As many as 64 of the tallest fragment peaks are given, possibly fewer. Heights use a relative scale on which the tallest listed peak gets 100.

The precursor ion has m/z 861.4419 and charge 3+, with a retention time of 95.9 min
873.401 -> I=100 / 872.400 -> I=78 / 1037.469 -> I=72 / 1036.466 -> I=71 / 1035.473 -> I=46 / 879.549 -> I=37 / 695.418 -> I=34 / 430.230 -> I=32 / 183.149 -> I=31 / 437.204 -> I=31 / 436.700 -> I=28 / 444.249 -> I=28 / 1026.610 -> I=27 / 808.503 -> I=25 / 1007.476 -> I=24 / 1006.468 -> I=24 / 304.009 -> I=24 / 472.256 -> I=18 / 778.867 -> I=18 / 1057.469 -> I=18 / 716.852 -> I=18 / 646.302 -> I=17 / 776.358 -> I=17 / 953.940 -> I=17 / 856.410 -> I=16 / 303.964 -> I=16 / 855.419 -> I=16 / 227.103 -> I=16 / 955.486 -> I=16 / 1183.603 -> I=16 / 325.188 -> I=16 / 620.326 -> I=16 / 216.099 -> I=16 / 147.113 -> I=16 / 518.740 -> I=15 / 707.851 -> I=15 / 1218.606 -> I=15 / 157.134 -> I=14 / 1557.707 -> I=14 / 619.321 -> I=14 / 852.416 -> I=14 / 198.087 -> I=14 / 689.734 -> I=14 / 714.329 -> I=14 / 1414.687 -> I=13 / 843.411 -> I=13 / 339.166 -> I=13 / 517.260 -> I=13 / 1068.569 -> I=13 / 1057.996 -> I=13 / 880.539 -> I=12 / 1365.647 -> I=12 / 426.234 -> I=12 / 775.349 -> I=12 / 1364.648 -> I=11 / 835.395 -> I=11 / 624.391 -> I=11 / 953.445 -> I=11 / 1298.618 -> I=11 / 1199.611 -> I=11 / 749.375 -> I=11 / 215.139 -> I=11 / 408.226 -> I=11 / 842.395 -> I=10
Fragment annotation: y1 (147.113); a2 (157.134); y5 (624.391); y6 (695.418); b13++ (714.329); y13-NH3++ (749.375); b14++ (778.867); y7 (808.503); b8 (842.395); y8 (879.549); b9 (955.486); y9 (1026.610); b10 (1068.569); b11 (1183.603); y21++ (1199.611); b22++ (1218.606); b12 (1298.618)
Peptide call: LADVDRDGLLDDEEFALANHLIK (0.99)
Modified residues: none | Molecular formula: C113H180N30O39 | Theoretical neutral mass: 2581.3024 Da | Precursor mass error: +0.6 ppm | Intensity explained: 22% | Organism: Bos taurus | Observed mass: 2581.304 Da
Likely also present: GFGPIFEEQPINTIYPEESPEGK, charge 3, m/z 860.09; its peaks: y4 (430.230); b5 (472.256); y5 (517.260); b6 (619.321); y6 (646.302); y7 (775.349); y8 (872.400)

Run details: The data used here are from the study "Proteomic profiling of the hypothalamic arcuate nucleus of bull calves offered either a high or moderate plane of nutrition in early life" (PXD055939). The sample was obtained from Bos taurus. The study asks how a high versus moderate plane of nutrition from 2 to 12 weeks of age affects the proteome of the hypothalamic arcuate nucleus in dairy bull calves, in the context of earlier reproductive development. Arcuate nucleus tissue was collected at 12 weeks of age from calves in both diet groups and analysed by label-free proteomics, alongside miRNA and mRNA sequencing. Sample conditions: material: hypothalamic arcuate nucleus. Digestion enzyme: trypsin. Instrument used: Q Exactive HF. Fragmentation used: HCD.